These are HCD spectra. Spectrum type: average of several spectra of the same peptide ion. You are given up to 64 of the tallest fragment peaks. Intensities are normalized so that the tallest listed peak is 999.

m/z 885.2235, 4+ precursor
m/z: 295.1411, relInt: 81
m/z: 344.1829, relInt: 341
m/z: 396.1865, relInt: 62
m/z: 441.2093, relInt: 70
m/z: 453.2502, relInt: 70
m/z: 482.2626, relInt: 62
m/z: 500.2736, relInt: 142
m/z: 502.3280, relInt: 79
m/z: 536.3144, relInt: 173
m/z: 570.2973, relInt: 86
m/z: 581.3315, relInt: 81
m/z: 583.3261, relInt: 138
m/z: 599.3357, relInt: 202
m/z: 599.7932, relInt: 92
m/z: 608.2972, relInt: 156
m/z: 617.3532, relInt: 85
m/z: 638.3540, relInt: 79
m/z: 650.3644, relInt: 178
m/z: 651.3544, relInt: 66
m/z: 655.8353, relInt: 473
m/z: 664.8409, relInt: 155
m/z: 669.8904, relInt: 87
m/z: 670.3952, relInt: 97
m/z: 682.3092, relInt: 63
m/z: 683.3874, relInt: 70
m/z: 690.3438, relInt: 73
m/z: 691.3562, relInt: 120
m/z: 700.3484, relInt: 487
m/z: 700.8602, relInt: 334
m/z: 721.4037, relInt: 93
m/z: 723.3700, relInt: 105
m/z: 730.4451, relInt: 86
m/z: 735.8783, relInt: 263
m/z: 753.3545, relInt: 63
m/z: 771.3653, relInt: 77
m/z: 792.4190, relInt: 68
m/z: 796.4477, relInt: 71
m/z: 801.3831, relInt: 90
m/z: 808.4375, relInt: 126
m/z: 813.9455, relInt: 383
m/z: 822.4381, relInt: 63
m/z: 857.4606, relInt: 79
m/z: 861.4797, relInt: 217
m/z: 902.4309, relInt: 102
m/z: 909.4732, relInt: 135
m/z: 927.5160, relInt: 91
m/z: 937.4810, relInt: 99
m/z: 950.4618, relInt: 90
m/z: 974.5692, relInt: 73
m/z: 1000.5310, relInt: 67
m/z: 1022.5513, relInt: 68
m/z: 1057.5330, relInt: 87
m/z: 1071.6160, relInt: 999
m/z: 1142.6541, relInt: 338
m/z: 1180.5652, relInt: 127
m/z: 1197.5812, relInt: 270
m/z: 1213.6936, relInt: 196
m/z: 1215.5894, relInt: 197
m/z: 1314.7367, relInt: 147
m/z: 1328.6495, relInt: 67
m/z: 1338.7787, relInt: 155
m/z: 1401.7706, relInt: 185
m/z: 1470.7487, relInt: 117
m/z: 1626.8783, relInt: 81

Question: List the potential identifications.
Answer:
1. LGTEVVSDQQGTIAALLGASPGASTAAPIMLDLLEK, almost certain, 99%

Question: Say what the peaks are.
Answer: 482.2626 b5-H2O | 500.2736 b5 | 502.3280 y4 | 536.3144 y9++ | 570.2973 int. PIMLD | 581.3315 b6-H2O | 599.3357 b6 | 617.3532 y5 | 683.3874 int. PIMLDL | 730.4451 y6 | 813.9455 y16++ | 857.4606 y17++ | 861.4797 y7 | 974.5692 y8 | 1057.5330 b10 | 1071.6160 y9 | 1142.6541 y10 | 1197.5812 b12-H2O | 1213.6936 y11 | 1215.5894 b12 | 1314.7367 y12 | 1401.7706 y13 | 1470.7487 b15 | 1626.8783 y16

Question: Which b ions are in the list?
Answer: b5, b6, b10, b12 and b15.

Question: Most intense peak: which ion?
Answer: Peak at m/z 1071.6160, assigned y9: the last 9 residues (PIMLDLLEK), charge 1+.

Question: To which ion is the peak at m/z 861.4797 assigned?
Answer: You are looking at y7 at m/z 861.4797, which corresponds to the last 7 residues (MLDLLEK), charge 1+.

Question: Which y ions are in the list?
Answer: y4, y5, y6, y7, y8, y9, y10, y11, y12, y13, y16 and y17.